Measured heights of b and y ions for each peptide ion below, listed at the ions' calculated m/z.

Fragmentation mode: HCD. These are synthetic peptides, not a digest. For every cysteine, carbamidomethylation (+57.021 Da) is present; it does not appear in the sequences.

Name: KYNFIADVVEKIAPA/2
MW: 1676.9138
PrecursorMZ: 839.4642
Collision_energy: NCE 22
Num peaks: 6
187.108 466 y2+
258.145 133 y3+
710.895 200 b12++
746.414 999 b13++
794.940 67 b14++
1491.821 133 b13+

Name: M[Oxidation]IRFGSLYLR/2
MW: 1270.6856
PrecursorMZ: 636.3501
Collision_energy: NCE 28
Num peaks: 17
175.119 999 y1+
261.127 81 b2+
288.203 70 y2+
411.221 23 b7++
417.228 93 b3+
451.266 70 y3+
492.752 70 b8++
506.290 58 y8++
549.294 23 b9++
562.832 139 y9++
564.350 35 y4+
651.382 58 y5+
708.404 186 y6+
821.434 174 b7+
855.472 256 y7+
984.497 221 b8+
1097.581 221 b9+

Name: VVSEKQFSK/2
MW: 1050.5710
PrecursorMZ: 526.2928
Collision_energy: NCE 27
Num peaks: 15
147.113 40 y1+
199.144 290 b2+
234.145 40 y2+
286.176 30 b3+
381.213 30 y3+
427.224 420 y7++
476.759 290 y8++
509.272 50 y4+
637.367 80 y5+
671.372 20 b6+
766.409 70 y6+
818.441 30 b7+
853.441 999 y7+
905.473 40 b8+
952.510 60 y8+

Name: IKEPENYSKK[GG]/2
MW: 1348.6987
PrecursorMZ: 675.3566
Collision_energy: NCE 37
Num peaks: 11
242.186 400 b2+
261.156 400 y1+
371.229 599 b3+
389.251 400 y2+
476.283 480 y3+
490.246 160 y7++
639.346 230 y4+
753.389 200 y5+
882.432 150 y6+
979.484 999 y7+
1108.527 180 y8+

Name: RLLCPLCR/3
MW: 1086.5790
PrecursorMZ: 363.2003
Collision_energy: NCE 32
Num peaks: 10
175.119 310 y1+
192.142 20 b3++
270.192 430 b2+
273.147 120 y4++
335.150 360 y2+
383.277 809 b3+
448.234 300 y3+
543.307 240 b4+
545.286 999 y4+
705.317 20 y5+

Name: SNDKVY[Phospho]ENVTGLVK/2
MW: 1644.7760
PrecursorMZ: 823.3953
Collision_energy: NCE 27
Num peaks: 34
147.113 410 y1+
202.082 100 b2+
246.181 569 y2+
317.109 230 b3+
359.265 110 y3+
416.287 390 y4+
445.204 290 b4+
515.698 80 b8++
517.334 490 y5+
544.273 719 b5+
565.232 150 b9++
601.297 20 y10++
615.756 110 b10++
616.403 100 y6+
644.266 340 b11++
665.344 999 y11++
700.808 240 b12++
722.858 809 y12++
730.446 240 y7+
750.343 100 b13++
779.879 130 y13++
787.302 210 b6+
859.488 220 y8+
916.345 140 b7+
1030.388 110 b8+
1102.518 939 y9+
1129.456 190 b9+
1201.586 709 y10+
1230.504 80 b10+
1287.525 200 b11+
1329.681 40 y11+
1400.609 240 b12+
1444.708 40 y12+
1499.678 120 b13+

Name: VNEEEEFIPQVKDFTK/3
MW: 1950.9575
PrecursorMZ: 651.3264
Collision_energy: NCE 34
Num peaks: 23
147.113 70 y1+
214.119 240 b2+
248.160 50 y2+
343.161 60 b3+
395.229 80 y3+
472.204 20 b4+
481.769 480 y8++
510.256 100 y4+
538.311 40 y9++
611.845 20 y10++
638.351 160 y5+
676.366 20 y11++
730.289 20 b6+
737.419 130 y6+
740.888 30 y12++
805.409 20 y13++
865.478 40 y7+
869.930 10 y14++
877.357 10 b7+
962.531 999 y8+
1075.615 80 y9+
1222.683 40 y10+
1351.726 20 y11+

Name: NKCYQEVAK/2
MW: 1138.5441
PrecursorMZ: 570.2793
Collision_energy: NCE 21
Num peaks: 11
147.113 130 y1+
218.150 110 y2+
243.145 270 b2+
317.218 50 y3+
403.176 90 b3+
446.261 40 y4+
513.258 240 y8++
737.383 260 y6+
897.413 999 y7+
922.409 50 b7+
993.446 170 b8+

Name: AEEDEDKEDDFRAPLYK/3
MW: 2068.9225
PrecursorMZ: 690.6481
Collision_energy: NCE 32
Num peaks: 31
147.113 450 y1+
201.087 689 b2+
310.176 310 y2+
330.130 70 b3+
423.260 20 y3+
445.157 50 b4+
447.763 999 y7++
505.277 100 y8++
520.313 80 y4+
562.790 40 y9++
574.199 20 b5+
591.350 40 y5+
627.312 60 y10++
689.226 30 b6+
747.451 20 y6+
748.873 130 y12++
775.816 50 b13++
813.394 110 y13++
824.342 20 b14++
870.907 180 y14++
880.884 110 b15++
894.520 80 y7+
935.429 220 y15++
946.364 20 b8+
962.416 30 b16++
999.950 20 y16++
1009.547 30 y8+
1061.391 20 b9+
1124.573 40 y9+
1176.417 110 b10+
1253.616 50 y10+

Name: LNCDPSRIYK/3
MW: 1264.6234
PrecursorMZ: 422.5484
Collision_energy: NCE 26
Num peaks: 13
147.113 170 y1+
228.134 200 b2+
310.176 110 y2+
382.227 999 y6++
439.740 110 y7++
503.192 20 b4+
519.755 629 y8++
560.266 30 b9++
576.777 989 y9++
666.393 80 y5+
763.446 649 y6+
843.378 50 b7+
878.473 170 y7+

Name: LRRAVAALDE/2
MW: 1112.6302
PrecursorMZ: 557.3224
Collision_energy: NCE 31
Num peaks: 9
148.060 30 y1+
263.087 100 y2+
334.222 20 b6++
369.740 60 b7++
376.171 20 y3+
426.282 110 b8++
483.796 999 b9++
738.473 20 b7+
844.452 20 y8+

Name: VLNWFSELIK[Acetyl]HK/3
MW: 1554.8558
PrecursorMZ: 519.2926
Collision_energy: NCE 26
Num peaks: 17
147.113 10 y1+
213.160 140 b2+
284.172 20 y2+
327.203 30 b3+
340.726 10 y5++
448.764 30 y7++
454.277 40 y3+
513.282 20 b4+
522.298 90 y8++
567.361 40 y4+
615.338 200 y9++
672.359 999 y10++
680.445 40 y5+
728.901 370 y11++
809.488 30 y6+
896.520 100 y7+
1043.588 120 y8+